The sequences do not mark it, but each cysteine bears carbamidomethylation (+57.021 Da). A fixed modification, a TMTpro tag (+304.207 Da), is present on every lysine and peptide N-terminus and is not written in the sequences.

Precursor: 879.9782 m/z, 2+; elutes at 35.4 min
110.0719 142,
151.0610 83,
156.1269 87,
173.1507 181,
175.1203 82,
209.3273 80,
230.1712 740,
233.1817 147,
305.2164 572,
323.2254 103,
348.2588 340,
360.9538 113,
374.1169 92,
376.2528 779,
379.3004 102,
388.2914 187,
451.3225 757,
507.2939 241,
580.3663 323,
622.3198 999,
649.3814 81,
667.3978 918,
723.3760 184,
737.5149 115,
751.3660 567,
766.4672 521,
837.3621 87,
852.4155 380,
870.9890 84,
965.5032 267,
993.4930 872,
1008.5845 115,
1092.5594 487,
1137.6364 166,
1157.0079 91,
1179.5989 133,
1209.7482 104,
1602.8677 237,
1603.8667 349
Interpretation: AMDEEIVSEK (0.99)
Elemental formula: C63[13C]14H129N13[15N]4O26S
Monoisotopic mass: 1757.9366 Da
Precursor mass error: +3.0 ppm
Bond coverage: 8 of 9
Protein: Sodium/hydrogen exchanger 6 (Slc9a6, A1L3P4)
Precursor neutral mass: 1757.942 Da
Ion assignments: 305.2164 [whole tag]; 348.2588 [a1]; 376.2528 [b1]; 451.3225 [y1]; 507.2939 [b2]; 580.3663 [y2]; 622.3198 [b3]; 649.3814 [y3-H2O]; 667.3978 [y3]; 751.3660 [b4]; 766.4672 [y4]; 965.5032 [a6]; 993.4930 [b6]; 1092.5594 [b7]; 1137.6364 [y7]; 1179.5989 [b8]

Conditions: organism=Mus musculus. Experimental condition: material: medial prefrontal cortex. Proteolytic enzyme: trypsin. Spectra were acquired on Orbitrap Fusion Lumos.